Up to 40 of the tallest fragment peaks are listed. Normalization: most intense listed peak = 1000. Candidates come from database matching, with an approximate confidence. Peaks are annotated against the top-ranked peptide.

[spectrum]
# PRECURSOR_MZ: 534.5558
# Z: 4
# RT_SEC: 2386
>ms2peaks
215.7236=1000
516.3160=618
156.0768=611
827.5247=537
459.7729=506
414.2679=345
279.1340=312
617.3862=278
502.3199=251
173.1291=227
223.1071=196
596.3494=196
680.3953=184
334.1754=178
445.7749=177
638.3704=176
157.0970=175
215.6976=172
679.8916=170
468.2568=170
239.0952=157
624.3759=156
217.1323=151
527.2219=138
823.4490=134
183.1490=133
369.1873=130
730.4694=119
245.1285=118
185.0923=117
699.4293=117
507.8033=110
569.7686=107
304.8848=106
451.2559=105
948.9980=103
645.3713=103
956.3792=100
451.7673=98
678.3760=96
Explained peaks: y1 +H (156.08), y3 +NV (369.19), y4 +V (468.26), y5 +K (596.35), b7²⁺ (459.77), b8²⁺ +L (516.32), b10²⁺ +PF (638.37), b7-NH3²⁺ (451.26), b8-NH3²⁺ (507.80), b11-H2O²⁺ (679.89), b11-NH3²⁺ (680.40)
Candidates:
- RQLRLNHLPFTYKVNVH | highly likely, 90%
PTMs: none | Formula: C98H155N31O23 | Monoisotopic mass: 2134.1912 Da | Cleavages seen: 7 of 16 | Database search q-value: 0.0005 | From protein: Uncharacterized protein (HERILL_LOCUS7955, A0A7R8UQI8) | Position in protein: 506-522 | Observed mass: 2134.194 Da | Stretches of unproven order: R1-H7, P9-F10, T11-Y12, N15-V16

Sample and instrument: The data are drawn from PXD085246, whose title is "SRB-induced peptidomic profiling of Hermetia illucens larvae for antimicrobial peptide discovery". Sample from Hermetia illucens. Experimental condition: material: whole larvae; time: fifth-instar larvae, 24 h after challenge; treatment: untreated control; extract: 8 M urea lysate, ultrafiltration filtrate (peptides). Was there a digestion step? No, the peptides were measured without protease treatment. Fragment spectra were generated by HCD and measured on Q Exactive HF-X.